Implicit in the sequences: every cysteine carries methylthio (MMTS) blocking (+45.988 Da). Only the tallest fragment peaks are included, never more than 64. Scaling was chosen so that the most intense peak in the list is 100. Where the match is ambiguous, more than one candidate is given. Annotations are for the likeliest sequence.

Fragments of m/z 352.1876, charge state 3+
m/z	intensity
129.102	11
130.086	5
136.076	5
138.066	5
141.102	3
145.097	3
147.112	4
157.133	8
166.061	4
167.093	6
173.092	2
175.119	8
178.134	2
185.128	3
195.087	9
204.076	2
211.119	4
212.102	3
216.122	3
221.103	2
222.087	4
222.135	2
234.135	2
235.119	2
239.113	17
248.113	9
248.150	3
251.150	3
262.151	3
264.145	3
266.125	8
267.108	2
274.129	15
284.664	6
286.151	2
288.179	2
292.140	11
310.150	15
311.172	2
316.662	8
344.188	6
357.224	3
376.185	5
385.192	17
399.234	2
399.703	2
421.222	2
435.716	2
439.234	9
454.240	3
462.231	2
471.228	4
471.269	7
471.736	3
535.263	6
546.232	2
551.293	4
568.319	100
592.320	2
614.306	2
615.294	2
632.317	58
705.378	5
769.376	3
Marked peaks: a2 157.13 | y1 175.12 | b2 185.13 | y5-CH4SO^2 284.66 | int ATH-H2O 292.14 | int ATH 310.15 | int PNV 311.17 | y5^2 316.66 | y3-CH4SO 357.22 | y6^2 385.19 | y3 421.22 | y7^2 435.72 | y8-H2O^2 462.23 | y4-CH4SO 471.27 | y4 535.26 | y5-CH4SO 568.32 | y5-NH3 615.29 | y5 632.32 | y6-CH4SO 705.38 | y6 769.38
Possible identities:
1. IATHPNVM[Oxidation]R (prob. 99%)
Mods: oxidation on M8
Calculated monoisotopic mass: 1053.5389 Da
Error: +1.9 ppm
Backbone bonds with an ion: 6 of 8
Protein match: RNA cytidine acetyltransferase (AXG93_4324s1040, A0A176VZV0)
Protein's organism: Marchantia polymorpha

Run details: The sample was taken from Marchantia polymorpha. Protein cleavage by trypsin. For these measurements the instrument was Orbitrap Exploris 480 and fragmentation was done by HCD.